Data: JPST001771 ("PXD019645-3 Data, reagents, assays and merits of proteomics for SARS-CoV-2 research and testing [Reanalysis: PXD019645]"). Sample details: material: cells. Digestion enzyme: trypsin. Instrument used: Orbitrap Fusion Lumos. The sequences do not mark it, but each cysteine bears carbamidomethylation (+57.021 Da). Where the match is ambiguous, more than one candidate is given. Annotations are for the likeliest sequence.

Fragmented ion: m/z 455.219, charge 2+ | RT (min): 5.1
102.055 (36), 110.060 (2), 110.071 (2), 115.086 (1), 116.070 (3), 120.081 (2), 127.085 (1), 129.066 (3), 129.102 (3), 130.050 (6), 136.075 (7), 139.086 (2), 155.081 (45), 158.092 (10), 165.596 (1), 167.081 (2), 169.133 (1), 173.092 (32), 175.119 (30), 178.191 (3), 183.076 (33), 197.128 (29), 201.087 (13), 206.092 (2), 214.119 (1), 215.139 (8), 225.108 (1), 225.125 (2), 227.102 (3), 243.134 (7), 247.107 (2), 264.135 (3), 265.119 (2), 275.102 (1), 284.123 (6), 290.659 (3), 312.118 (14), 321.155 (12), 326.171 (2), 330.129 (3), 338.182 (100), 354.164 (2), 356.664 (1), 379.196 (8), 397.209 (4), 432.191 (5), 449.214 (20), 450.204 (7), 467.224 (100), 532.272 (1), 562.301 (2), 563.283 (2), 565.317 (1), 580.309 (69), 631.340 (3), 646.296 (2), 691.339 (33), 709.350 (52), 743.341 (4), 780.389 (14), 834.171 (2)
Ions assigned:
175.119,y1
338.182,y2
467.224,y3
580.309,y4
290.659,y4++
709.350,y5
780.389,y6
201.087,b2
330.129,b3
158.092,y1-NH3
321.155,y2-NH3
449.214,y3-H2O
562.301,y4-H2O
563.283,y4-NH3
691.339,y5-H2O
183.076,b2-H2O
312.118,b3-H2O
102.055,a1
173.092,a2
215.139,internal-EI-CO
225.125,internal-EI-H2O
243.134,internal-EI
136.075,Y immonium
Best candidate: EAEIEYR
How sure: very high
Modified residues: none; Monoisotopic mass: 908.4240 Da; Intensity explained: 78%; Bond coverage: 6 of 6; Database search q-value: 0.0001